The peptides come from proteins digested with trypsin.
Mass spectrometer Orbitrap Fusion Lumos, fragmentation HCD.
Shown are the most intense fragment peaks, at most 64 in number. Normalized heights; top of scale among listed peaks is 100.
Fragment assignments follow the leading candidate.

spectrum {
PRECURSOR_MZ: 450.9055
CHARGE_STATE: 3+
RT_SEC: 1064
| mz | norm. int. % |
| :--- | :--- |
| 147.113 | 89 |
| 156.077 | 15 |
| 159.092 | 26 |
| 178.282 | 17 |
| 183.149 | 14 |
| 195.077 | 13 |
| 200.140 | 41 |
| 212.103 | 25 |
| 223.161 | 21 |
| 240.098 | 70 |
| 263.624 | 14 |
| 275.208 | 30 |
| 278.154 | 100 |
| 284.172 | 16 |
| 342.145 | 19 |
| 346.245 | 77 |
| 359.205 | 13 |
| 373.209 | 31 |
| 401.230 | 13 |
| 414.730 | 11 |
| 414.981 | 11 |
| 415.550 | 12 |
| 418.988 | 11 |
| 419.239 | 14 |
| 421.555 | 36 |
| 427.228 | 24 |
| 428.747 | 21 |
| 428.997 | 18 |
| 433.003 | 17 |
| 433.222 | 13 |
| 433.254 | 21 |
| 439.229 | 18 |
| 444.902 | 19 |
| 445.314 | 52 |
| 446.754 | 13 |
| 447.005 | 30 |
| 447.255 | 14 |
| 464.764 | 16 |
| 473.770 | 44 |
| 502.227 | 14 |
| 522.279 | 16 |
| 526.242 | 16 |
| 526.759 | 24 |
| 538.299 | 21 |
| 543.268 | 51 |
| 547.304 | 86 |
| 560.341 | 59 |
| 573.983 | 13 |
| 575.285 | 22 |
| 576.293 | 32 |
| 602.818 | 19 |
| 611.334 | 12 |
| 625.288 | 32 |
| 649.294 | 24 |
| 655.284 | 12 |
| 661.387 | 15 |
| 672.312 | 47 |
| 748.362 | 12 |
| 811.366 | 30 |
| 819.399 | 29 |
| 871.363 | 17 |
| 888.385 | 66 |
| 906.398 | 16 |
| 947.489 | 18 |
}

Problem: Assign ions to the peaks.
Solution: 147.113 y1 | 275.208 y2 | 346.245 y3 | 445.314 y4 | 223.161 y4²⁺ | 560.341 y5 | 661.387 y6 | 473.770 y8²⁺ | 547.304 y9²⁺ | 611.334 y10²⁺ | 906.398 b7 | 464.764 y8-H2O²⁺ | 538.299 y9-H2O²⁺ | 602.818 y10-NH3²⁺ | 240.098 b2-H2O | 543.268 b4-H2O | 672.312 b5-H2O | 888.385 b7-H2O | 444.902 p-H2O³⁺ | 200.140 internal AK | 433.222 internal FRE | 502.227 internal RETD

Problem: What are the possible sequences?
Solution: EQFRETDVAKK 0.99

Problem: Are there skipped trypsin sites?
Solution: 2: after R4 and K10.

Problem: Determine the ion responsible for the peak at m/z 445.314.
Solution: The signal at m/z 445.314 corresponds to y4, namely the last 4 residues (VAKK), charge 1+.